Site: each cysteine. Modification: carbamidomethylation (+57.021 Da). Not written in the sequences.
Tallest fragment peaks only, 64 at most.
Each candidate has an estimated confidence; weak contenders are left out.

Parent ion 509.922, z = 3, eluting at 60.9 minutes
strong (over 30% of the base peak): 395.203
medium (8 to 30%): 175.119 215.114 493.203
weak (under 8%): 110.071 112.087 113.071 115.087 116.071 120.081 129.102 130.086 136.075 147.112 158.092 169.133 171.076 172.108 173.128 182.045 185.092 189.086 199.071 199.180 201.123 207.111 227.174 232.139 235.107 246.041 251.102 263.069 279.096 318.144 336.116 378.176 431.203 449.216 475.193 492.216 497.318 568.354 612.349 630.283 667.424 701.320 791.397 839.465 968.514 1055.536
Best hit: DM(+15.99)LPSEGDVAPPKR [99%]
Modifications: oxidation on M2; Molecular formula: C64H106N18O23S; Intensity explained: 18%; Bond coverage: 8 of 13; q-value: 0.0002; Observed mass: 1526.744 Da; Order not shown by the fragments: D1-M2, L3-P4, G7-D8, P11-K13
Ion assignments: 175.119 -> y1 | 497.318 -> y4 | 568.354 -> y5 | 667.424 -> y6 | 839.465 -> y8 | 968.514 -> y9 | 1055.536 -> y10 | 263.069 -> b2 | 158.092 -> y1-NH3 | 199.071 -> b2-CH4SO | 112.087 -> imm(R-NH3)

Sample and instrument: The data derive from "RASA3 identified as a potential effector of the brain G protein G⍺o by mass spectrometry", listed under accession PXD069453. This one is from Mus musculus. The sample: material: whole brain lysate immunoprecipitate; treatment: control IgG IP; extract: gel plug in-gel tryptic digest. Cleavage enzyme: trypsin. Tandem mass spectra were obtained on Q Exactive Plus.